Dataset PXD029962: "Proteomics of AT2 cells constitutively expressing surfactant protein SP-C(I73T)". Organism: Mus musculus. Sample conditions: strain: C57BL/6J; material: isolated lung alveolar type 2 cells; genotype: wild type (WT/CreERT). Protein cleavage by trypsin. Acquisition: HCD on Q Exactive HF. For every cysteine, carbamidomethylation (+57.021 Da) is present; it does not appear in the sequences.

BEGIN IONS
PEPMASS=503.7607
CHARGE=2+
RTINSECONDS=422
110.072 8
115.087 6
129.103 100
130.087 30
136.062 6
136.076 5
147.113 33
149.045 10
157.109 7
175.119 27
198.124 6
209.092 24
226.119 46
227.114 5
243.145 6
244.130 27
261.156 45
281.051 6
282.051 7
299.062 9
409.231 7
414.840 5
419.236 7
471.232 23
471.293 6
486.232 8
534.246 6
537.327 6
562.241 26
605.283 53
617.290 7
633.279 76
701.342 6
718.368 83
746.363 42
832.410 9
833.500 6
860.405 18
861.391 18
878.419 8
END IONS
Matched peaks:
147.113  y1+
261.156  y2+
562.241  b5+
633.279  b6+
746.363  b7+
860.405  b8+
129.103  y1-H2O+
130.087  y1-NH3+
243.145  y2-H2O+
244.130  y2-NH3+
534.246  a5+
605.283  a6+
718.368  a7+
832.410  a8+
Candidate peptides:
1) RGTSCAINK (confidence 0.99)
Molecular formula: C39H71N15O14S; Monoisotopic mass: 1005.5026 Da; Precursor error: +4.3 ppm; Share of listed intensity explained: 66%; Protein's organism: Mus musculus